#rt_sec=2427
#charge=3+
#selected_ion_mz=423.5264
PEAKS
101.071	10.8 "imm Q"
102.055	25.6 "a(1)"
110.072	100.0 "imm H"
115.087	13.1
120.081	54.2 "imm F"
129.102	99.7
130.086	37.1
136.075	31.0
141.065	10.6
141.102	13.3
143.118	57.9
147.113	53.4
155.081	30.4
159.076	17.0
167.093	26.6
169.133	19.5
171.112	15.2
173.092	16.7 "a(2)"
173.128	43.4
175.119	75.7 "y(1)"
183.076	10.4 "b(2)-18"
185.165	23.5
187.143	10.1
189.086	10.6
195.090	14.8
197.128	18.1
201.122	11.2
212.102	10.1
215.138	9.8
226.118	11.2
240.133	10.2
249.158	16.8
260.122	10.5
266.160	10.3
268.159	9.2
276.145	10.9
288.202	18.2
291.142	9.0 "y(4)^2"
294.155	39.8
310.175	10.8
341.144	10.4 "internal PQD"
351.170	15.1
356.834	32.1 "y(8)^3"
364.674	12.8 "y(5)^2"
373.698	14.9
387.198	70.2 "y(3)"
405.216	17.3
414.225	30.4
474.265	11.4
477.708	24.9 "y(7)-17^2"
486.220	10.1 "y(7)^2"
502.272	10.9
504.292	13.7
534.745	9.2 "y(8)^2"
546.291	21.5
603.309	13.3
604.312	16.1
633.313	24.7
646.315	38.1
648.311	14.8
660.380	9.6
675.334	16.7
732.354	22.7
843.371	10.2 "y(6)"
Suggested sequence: EAPQDFH(cam)PDR (probable, 90%)
Modifications: carbamidomethylation on H7 | Formula: C54H77N17O19 | Calculated mass: 1267.5582 Da | Backbone bonds with an ion: 7 of 9 | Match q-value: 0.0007 | Protein match: Filamin-A (Flna, Q8BTM8) | Residues: 665-674 | Species: Mus musculus | Order taken from the database: E1-A2, P8-D9

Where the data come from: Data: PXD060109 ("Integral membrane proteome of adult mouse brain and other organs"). Material from Mus musculus was analysed. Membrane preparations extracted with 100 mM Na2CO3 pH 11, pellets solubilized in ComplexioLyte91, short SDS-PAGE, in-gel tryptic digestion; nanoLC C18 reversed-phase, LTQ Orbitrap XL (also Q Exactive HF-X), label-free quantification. Recorded for this sample: genotype: wild type; material: bladder; extract: integral membrane fraction (carbonate-extracted); time: adult. Enzyme used for proteolysis: trypsin.